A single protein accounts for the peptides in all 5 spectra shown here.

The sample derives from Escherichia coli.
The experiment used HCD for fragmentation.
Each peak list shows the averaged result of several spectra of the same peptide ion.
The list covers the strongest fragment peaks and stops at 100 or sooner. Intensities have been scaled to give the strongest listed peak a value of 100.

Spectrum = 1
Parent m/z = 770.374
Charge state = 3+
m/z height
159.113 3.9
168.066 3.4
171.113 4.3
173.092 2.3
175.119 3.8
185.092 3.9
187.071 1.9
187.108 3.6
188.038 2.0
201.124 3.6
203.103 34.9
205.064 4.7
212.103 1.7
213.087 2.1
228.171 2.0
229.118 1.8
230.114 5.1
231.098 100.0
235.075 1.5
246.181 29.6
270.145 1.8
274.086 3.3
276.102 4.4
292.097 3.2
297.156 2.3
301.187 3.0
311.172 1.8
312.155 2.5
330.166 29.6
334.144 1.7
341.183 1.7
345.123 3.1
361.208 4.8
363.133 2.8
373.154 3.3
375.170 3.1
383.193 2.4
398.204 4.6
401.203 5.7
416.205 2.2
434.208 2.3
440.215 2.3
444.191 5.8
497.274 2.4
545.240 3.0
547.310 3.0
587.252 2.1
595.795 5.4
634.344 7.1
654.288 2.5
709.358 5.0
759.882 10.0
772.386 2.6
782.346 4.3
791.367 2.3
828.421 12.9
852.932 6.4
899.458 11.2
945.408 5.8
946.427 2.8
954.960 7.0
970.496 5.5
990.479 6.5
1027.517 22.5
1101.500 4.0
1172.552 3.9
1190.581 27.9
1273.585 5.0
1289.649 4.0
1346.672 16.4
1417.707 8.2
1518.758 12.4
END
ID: TEVAGM(ox)SVTAGVYGAAGHSSVDVK
Chance of being right: 99%
Ion assignments: 231.10 -> b2 | 203.10 -> a2 | 330.17 -> b3 | 246.18 -> y2 | 1190.58 -> y12 | 1027.52 -> y11 | 1346.67 -> y14 | 828.42 -> y8 | 1518.76 -> y16 | 899.46 -> y9 | 759.88 -> y16^2 | 1417.71 -> y15 | 634.34 -> y6 | 954.96 -> y20^2 | 990.48 -> y21^2 | 852.93 -> y18^2 | 401.20 -> b4 | 970.50 -> y10 | 595.80 -> y12^2 | 230.11 -> TAG internal | 709.36 -> y15^2 | 361.21 -> y3 | 205.06 -> GM(ox) internal | 276.10 -> AGM(ox) internal | 171.11 -> VA internal | 1289.65 -> y13 | 159.11 -> SV-28 internal | 187.11 -> SV internal | 201.12 -> VT internal | 274.09 -> GM(ox)S-18 internal | 292.10 -> GM(ox)S internal | 375.17 -> VAGM(ox) internal | 547.31 -> y5 | 363.13 -> AGM(ox)S internal | 312.16 -> b3-18 | 383.19 -> b4-18 | 440.22 -> b5-18 | 173.09 -> TA internal | 791.37 -> b8 | 587.25 -> b6-18 | 213.09 -> b2-18 | 228.17 -> y2-18 | 229.12 -> EV internal | 212.10 -> TAG-18 internal | 334.14 -> M(ox)SV internal | 235.08 -> M(ox)S internal

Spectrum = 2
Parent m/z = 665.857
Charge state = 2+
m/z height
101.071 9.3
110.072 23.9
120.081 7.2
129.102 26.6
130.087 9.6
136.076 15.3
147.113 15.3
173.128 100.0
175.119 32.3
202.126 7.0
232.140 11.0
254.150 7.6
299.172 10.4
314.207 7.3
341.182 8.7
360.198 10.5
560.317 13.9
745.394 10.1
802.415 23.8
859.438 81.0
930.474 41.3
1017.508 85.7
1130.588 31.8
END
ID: TVISAGGGQSLQGR
Chance of being right: 99%
Ion assignments: 173.13 -> a2 | 1017.51 -> y11 | 859.44 -> y9 | 930.47 -> y10 | 175.12 -> y1 | 1130.59 -> y12 | 802.42 -> y8 | 560.32 -> y5 | 232.14 -> y2 | 360.20 -> y3 | 299.17 -> LQG internal | 745.39 -> y7 | 101.07 -> immonium Q | 314.21 -> b3

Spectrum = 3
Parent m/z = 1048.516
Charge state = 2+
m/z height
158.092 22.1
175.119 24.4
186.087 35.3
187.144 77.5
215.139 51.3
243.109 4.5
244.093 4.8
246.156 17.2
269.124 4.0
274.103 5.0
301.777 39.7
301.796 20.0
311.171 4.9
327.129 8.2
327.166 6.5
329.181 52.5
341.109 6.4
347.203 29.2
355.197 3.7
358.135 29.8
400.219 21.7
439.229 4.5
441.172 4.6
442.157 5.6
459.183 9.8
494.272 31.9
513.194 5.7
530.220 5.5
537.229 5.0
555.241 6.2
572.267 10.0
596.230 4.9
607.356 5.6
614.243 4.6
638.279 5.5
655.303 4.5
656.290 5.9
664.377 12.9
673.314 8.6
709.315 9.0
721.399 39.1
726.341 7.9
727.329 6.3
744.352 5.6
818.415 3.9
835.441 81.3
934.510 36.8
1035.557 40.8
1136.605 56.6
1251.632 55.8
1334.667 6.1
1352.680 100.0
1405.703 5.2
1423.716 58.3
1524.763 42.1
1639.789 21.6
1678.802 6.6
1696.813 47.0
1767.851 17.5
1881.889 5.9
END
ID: TLNAGDTATDTTVNGGLFTAR
Chance of being right: 99%
Ion assignments: 1352.68 -> y13 | 835.44 -> y8 | 187.14 -> a2 | 1423.72 -> y14 | 1136.61 -> y11 | 1251.63 -> y12 | 329.18 -> b3 | 215.14 -> b2 | 1696.81 -> y17 | 1524.76 -> y15 | 1035.56 -> y10 | 721.40 -> y7 | 934.51 -> y9 | 186.09 -> NA internal | 494.27 -> y4 | 358.14 -> NAGD internal | 347.20 -> y3 | 175.12 -> y1 | 158.09 -> y1-17 | 400.22 -> b4 | 1639.79 -> y16 | 1767.85 -> y18 | 246.16 -> y2 | 664.38 -> y6 | 572.27 -> b6 | 673.31 -> b7 | 726.34 -> b8-18 | 1678.80 -> y17-18 | 727.33 -> b8-17 | 555.24 -> b6-17 | 1334.67 -> y13-18 | 656.29 -> b7-17 | 1881.89 -> y19 | 607.36 -> y5 | 744.35 -> b8 | 1405.70 -> y14-18 | 274.10 -> GDT internal | 311.17 -> b3-18 | 244.09 -> AGD internal | 243.11 -> NAG internal | 439.23 -> b5-18 | 655.30 -> b7-18 | 818.42 -> y8-17

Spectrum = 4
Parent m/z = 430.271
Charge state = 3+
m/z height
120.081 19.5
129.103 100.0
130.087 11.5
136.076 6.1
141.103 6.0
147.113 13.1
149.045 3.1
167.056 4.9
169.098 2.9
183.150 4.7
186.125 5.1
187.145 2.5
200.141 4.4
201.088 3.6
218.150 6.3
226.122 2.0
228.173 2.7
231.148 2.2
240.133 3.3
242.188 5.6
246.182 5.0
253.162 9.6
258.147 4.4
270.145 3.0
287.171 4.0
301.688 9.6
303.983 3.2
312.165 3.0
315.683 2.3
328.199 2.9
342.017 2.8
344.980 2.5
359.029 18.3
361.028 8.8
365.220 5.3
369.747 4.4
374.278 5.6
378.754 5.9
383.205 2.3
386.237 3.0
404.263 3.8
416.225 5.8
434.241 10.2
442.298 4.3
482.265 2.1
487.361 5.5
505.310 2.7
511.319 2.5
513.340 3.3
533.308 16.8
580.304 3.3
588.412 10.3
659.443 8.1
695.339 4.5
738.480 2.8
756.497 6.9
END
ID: TGKFVPATLKVK
Chance of being right: 99%
Ion assignments: 129.10 -> y1-18 | 120.08 -> immonium F | 533.31 -> b5 | 147.11 -> y1 | 130.09 -> y1-17 | 588.41 -> y5 | 434.24 -> b4 | 659.44 -> y6 | 756.50 -> y7 | 378.75 -> y7^2 | 416.23 -> b4-18 | 374.28 -> y3 | 487.36 -> y4 | 246.18 -> y2 | 369.75 -> y7-18^2 | 442.30 -> TLKV internal | 287.17 -> b3 | 270.15 -> b3-17 | 738.48 -> y7-18 | 505.31 -> a5 | 228.17 -> y2-18 | 511.32 -> PATLK internal | 315.68 -> b6^2

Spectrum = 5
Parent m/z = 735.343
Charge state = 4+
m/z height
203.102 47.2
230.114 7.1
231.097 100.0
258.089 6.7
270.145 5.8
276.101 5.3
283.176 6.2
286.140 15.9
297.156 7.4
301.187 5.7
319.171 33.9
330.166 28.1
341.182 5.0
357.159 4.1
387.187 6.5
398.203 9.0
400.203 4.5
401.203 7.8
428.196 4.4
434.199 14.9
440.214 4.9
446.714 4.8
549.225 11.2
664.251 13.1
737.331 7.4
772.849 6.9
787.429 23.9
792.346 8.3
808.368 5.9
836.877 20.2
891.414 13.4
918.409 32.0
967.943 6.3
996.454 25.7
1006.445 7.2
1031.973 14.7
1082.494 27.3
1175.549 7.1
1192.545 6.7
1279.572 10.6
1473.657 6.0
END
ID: TEVAGMSVTAGVYGAAGHSSVDVKDDDGSR
Chance of being right: 99%
Ion assignments: 231.10 -> b2 | 203.10 -> a2 | 319.17 -> y3 | 918.41 -> y18^2 | 330.17 -> b3 | 1082.49 -> y22^2 | 996.45 -> y20^2 | 836.88 -> y17^2 | 434.20 -> y4 | 1031.97 -> y21^2 | 891.41 -> y8 | 664.25 -> y6 | 549.23 -> y5 | 1279.57 -> y12 | 792.35 -> y7 | 401.20 -> b4 | 737.33 -> y14^2 | 1006.45 -> y9 | 230.11 -> TAG internal | 1175.55 -> y24^2 | 772.85 -> y15^2 | 258.09 -> GMS-18 internal | 1192.55 -> y11 | 967.94 -> y19^2 | 1473.66 -> y14 | 808.37 -> y16^2 | 276.10 -> GMS internal | 440.21 -> b5-18

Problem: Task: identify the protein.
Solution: Antigen 43 (flu, P39180).

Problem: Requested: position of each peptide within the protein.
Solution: TVISAGGGQSLQGR (132-145), TLNAGDTATDTTVNGGLFTAR (424-444), TGKFVPATLKVK (591-602), TEVAGMSVTAGVYGAAGHSSVDVK (785-808), TEVAGMSVTAGVYGAAGHSSVDVKDDDGSR (785-814).

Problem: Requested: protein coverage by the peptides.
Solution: The peptides include 77 of the 1039 residues of the protein (7%).